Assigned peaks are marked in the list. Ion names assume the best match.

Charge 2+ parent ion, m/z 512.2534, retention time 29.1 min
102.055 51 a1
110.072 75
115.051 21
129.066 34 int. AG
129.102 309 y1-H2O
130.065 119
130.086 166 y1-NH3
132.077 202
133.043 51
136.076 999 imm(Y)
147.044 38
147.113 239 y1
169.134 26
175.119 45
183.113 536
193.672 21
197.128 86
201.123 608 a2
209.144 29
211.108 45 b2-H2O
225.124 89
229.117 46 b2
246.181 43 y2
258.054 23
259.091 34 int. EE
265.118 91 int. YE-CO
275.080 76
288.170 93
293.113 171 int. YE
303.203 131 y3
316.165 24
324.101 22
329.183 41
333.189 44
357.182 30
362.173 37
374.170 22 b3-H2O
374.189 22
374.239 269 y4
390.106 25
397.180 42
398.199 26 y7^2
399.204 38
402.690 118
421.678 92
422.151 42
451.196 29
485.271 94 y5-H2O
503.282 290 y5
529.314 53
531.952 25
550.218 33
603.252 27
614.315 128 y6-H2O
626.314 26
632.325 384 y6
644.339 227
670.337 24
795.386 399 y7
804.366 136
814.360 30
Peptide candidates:
1. EVYEEAGVK, very high
Error: +0.2 ppm
Matched intensity: 63%
Backbone bonds with an ion: 7 of 8
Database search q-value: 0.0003
Neutral mass: 1022.492 Da
Order not shown by the fragments: E1-V2

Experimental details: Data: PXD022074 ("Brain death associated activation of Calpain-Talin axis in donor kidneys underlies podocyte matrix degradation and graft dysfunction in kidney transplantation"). Sample from Homo sapiens. Biopsies homogenised in RIPA with inhibitors; pools of five per outcome separated by SDS-PAGE, lanes cut into horizontal slices, in-gel reduction, alkylation and trypsin digestion; nano-UHPLC-MS/MS on Q Exactive HF, label-free. Conditions of this sample: run type: fraction series; material: kidney cortex biopsy, pooled; fraction: gel slice 19. The proteins had been digested by trypsin. What were the spectra measured on? Q Exactive HF.